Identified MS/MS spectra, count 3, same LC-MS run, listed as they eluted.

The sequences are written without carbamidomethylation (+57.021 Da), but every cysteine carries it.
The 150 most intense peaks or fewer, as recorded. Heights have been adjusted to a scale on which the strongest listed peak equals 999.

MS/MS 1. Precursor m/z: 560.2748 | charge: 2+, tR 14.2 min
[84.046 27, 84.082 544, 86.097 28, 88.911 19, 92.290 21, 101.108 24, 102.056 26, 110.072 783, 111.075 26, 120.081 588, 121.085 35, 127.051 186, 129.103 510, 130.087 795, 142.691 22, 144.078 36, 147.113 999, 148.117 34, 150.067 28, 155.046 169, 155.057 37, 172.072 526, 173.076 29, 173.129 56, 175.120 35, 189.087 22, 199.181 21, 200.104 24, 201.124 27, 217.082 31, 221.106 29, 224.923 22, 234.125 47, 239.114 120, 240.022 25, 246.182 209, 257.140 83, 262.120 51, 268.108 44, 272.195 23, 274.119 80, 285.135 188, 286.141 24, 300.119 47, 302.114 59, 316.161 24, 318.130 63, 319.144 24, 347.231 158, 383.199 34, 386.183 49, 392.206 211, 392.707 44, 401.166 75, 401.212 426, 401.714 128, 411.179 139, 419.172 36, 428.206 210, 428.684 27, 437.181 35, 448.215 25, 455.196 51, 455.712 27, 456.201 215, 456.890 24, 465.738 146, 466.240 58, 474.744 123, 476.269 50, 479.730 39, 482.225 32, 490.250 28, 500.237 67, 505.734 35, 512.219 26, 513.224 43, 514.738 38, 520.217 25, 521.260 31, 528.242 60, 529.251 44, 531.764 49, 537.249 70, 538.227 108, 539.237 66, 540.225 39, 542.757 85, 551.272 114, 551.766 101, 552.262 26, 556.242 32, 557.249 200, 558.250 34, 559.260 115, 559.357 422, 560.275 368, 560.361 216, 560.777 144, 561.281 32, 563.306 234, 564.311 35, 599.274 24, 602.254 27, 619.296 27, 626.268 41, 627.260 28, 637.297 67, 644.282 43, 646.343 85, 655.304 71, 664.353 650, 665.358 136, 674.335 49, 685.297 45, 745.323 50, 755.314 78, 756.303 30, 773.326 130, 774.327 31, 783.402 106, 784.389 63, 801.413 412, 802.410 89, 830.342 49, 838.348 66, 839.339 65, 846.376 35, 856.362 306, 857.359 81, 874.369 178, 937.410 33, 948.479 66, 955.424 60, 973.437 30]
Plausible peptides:
#1 GNFHTSETVK, high
Peak assignments: 147.113 (y1), 130.087 (y1-NH3), 110.072 (imm(H)), 664.353 (y6), 120.081 (imm(F)), 84.082 (imm(K-NH3)), 172.072 (b2), 129.103 (y1-H2O), 401.212 (y7^2), 801.413 (y7), 560.275 (p^2), 856.362 (b8-H2O), 563.306 (y5), 456.201 (b4), 392.206 (y7-H2O^2), 428.206 (a4), 246.182 (y2), 557.249 (b5), 285.135 (int(FH)), 874.369 (b8), 155.046 (b2-NH3), 347.231 (y3), 465.738 (y8-H2O^2), 560.777 (p^2+i), 665.358 (y6+i), 773.326 (b7), 401.714 (y7^2+i), 474.744 (y8^2), 239.114 (int(HT)), 551.272 (p-H2O^2), 783.402 (y7-H2O), 551.766 (p-NH3^2), 802.410 (y7+i), 646.343 (y6-H2O), 257.140 (int(FH-CO)), 857.359 (b8-H2O+i), 755.314 (b7-H2O), 948.479 (y8), 784.389 (y7-NH3), 318.130 (int(TSE)), 955.424 (b9-H2O), 302.114 (b3-NH3), 466.240 (y8-H2O^2+i), 173.129 (int(TV-CO)), 262.120 (int(NF)), 476.269 (y4), 386.183 (int(FHT)), 531.764 (y9^2), 300.119 (int(TSE-H2O)), 234.125 (int(NF-CO)), 529.251 (a5), 392.707 (y7-H2O^2+i), 644.282 (b6), 626.268 (b6-H2O), 540.225 (b5-NH3), 144.078 (a2), 121.085 (imm(F)+i), 846.376 (a8), 564.311 (y5+i), 558.250 (b5+i), 148.117 (y1+i), 561.281 (p^2+2i), 217.082 (int(SE)), 774.327 (b7+i), 756.303 (b7-NH3), 973.437 (b9), 173.076 (b2+i), 221.106 (int(HT-H2O)), 627.260 (b6-NH3), 428.684 (b8-H2O^2), 201.124 (int(TV)), 84.046 (imm(E-H2O)), 111.075 (imm(H)+i), 102.056 (imm(E)), 286.141 (int(FH)+i), 101.108 (imm(K)), 319.144 (b3), 189.087 (int(TS))

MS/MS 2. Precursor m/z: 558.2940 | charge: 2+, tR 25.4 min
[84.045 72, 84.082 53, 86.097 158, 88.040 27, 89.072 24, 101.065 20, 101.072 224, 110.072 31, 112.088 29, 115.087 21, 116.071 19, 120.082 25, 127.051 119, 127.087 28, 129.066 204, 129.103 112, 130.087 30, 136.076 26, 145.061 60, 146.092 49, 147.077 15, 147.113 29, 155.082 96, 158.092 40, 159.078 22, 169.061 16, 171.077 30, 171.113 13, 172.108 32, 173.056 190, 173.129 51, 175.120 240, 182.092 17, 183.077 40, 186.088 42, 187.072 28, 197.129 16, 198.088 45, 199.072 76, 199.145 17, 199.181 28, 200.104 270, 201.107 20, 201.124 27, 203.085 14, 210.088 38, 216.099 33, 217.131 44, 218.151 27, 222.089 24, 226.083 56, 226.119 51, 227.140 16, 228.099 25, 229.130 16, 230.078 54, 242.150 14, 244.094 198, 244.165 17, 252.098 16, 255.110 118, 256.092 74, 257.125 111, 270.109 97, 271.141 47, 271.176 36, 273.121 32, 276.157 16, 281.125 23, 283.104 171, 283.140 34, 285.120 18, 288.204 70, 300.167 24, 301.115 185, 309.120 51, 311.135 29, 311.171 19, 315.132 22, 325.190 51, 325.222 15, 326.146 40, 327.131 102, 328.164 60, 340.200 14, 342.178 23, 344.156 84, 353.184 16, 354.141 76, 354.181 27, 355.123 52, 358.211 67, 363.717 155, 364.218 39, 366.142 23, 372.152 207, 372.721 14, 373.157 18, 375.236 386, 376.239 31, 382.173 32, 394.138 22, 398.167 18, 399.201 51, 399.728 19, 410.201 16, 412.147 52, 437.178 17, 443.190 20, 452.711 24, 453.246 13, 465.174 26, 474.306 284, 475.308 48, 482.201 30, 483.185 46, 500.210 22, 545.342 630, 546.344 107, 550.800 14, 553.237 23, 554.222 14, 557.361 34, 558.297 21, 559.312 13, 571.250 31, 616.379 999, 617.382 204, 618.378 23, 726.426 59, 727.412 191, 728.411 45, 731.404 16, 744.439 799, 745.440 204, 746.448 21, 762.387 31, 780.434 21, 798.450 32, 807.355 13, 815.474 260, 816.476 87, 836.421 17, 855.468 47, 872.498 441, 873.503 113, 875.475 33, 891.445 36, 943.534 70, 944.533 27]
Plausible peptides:
#1 GDAGAQAAVSLR, high
Peak assignments: 616.379 (y6), 744.439 (y7), 545.342 (y5), 872.498 (y9), 375.236 (y3), 474.306 (y4), 200.104 (int(AQ)), 815.474 (y8), 175.120 (y1), 101.072 (imm(Q)), 372.152 (b5), 617.382 (y6+i), 129.066 (int(AG)), 745.440 (y7+i), 244.094 (b3), 727.412 (y7-NH3), 173.056 (b2), 301.115 (b4), 283.104 (b4-H2O), 86.097 (imm(L/I)), 363.717 (y7-H2O^2), 873.503 (y9+i), 257.125 (int(GAQ)), 546.344 (y5+i), 816.476 (y8+i), 344.156 (a5), 354.141 (b5-H2O), 84.045 (imm(Q-NH3)), 943.534 (y10), 288.204 (y2), 358.211 (y3-NH3), 328.164 (int(AGAQ)), 145.061 (a2), 726.426 (y7-H2O), 226.083 (b3-H2O), 173.129 (int(SL-CO)), 475.308 (y4+i), 271.141 (int(AQA)), 855.468 (y9-NH3), 483.185 (b6-NH3), 728.411 (y7-NH3+i), 158.092 (y1-NH3), 364.218 (y7-H2O^2+i), 271.176 (y2-NH3), 216.099 (a3), 798.450 (y8-NH3), 273.121 (a4), 172.108 (int(AQ-CO)), 376.239 (y3+i), 571.250 (b7), 482.201 (b6-H2O), 112.088 (imm(R-NH3)), 187.072 (int(DA)), 944.533 (y10+i), 88.040 (imm(D)), 201.124 (int(SL)), 342.178 (int(AQAA)), 553.237 (b7-H2O), 315.132 (int(DAGA)), 159.078 (int(DA-CO)), 500.210 (b6), 746.448 (y7+2i), 558.297 (p^2), 201.107 (int(AQ)+i), 399.728 (y8-NH3^2), 373.157 (b5+i), 554.222 (b7-NH3), 242.150 (int(AAV)), 372.721 (y7^2), 171.113 (int(AV))

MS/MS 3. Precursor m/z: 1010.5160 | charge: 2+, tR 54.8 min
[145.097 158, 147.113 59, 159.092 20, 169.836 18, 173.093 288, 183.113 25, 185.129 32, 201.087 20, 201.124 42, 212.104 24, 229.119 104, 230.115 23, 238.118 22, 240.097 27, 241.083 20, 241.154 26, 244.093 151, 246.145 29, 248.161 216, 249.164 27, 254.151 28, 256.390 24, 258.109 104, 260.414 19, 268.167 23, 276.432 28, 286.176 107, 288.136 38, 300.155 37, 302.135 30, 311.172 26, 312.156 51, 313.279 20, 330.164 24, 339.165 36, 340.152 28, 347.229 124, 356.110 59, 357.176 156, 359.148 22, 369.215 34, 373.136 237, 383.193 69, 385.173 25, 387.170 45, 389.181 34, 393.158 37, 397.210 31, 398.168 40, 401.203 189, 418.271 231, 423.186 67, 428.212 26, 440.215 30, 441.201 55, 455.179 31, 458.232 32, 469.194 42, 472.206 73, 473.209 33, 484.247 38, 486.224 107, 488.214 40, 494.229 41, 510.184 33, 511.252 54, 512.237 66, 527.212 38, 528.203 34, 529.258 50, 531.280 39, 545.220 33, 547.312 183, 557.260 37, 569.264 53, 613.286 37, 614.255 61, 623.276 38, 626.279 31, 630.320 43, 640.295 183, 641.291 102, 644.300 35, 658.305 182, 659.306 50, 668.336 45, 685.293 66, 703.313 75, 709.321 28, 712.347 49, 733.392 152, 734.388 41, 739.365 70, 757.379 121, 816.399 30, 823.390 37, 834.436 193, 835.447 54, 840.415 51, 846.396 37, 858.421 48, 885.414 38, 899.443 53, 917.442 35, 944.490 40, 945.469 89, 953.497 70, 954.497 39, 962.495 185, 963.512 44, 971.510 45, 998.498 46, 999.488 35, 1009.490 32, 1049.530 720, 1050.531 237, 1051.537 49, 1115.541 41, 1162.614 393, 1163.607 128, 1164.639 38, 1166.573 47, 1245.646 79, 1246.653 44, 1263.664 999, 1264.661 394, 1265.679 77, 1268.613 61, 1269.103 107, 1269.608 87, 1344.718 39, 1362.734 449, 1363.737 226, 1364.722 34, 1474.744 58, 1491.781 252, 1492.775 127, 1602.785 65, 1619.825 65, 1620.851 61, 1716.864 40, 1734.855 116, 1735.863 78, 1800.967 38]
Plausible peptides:
#1 TALDQEVTLSQTWEAVTK, high
Peak assignments: 1263.664 (y11), 1049.530 (y9), 1362.734 (y12), 1264.661 (y11+i), 1162.614 (y10), 173.093 (b2), 1491.781 (y13), 1050.531 (y9+i), 373.136 (int(DQE)), 418.271 (y4), 1363.737 (y12+i), 248.161 (y2), 834.436 (y7), 401.203 (b4), 962.495 (y8), 640.295 (b6-H2O), 547.312 (y5), 658.305 (b6), 145.097 (a2), 357.176 (int(LDQ)), 733.392 (y6), 244.093 (int(DQ)), 1163.607 (y10+i), 1492.775 (y13+i), 347.229 (y3), 757.379 (b7), 1734.855 (y15), 486.224 (int(LDQE)), 286.176 (b3), 229.119 (int(LD)), 258.109 (int(QE)), 945.469 (y8-NH3), 1245.646 (y11-H2O), 1735.863 (y15+i), 472.206 (int(DQEV)), 739.365 (b7-H2O), 953.497 (b9-H2O), 383.193 (b4-H2O), 512.237 (b5-NH3), 1602.785 (b14), 1619.825 (y14), 147.113 (y1), 1474.744 (y13-NH3), 511.252 (b5-H2O), 835.447 (y7+i), 840.415 (b8-H2O), 312.156 (int(EVT-H2O)), 529.258 (b5), 659.306 (b6+i), 1051.537 (y9+2i), 858.421 (b8), 971.510 (b9), 387.170 (int(WEA)), 1246.653 (y11-H2O+i), 201.124 (int(VT)), 734.388 (y6+i), 1716.864 (y15-H2O), 944.490 (y8-H2O), 488.214 (int(TWEA)), 954.497 (b9-H2O+i), 1344.718 (y12-H2O), 288.136 (int(TW)), 300.155 (int(ALD)), 473.209 (int(DQEV)+i), 185.129 (int(AL)), 240.097 (int(QE-H2O)), 249.164 (y2+i), 428.212 (int(ALDQ)), 183.113 (int(VT-H2O)), 212.104 (int(QT-H2O)), 330.164 (int(EVT)), 230.115 (int(QT)), 268.167 (b3-H2O), 159.092 (imm(W)), 201.087 (int(EA))

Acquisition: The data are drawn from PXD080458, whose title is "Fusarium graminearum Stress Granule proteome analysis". Source species: Fusarium graminearum. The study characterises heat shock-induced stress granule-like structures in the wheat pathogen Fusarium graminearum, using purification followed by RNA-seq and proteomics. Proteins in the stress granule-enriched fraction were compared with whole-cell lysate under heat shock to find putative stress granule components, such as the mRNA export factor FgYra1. The enzyme used for digestion was trypsin. Acquisition was done on Q Exactive.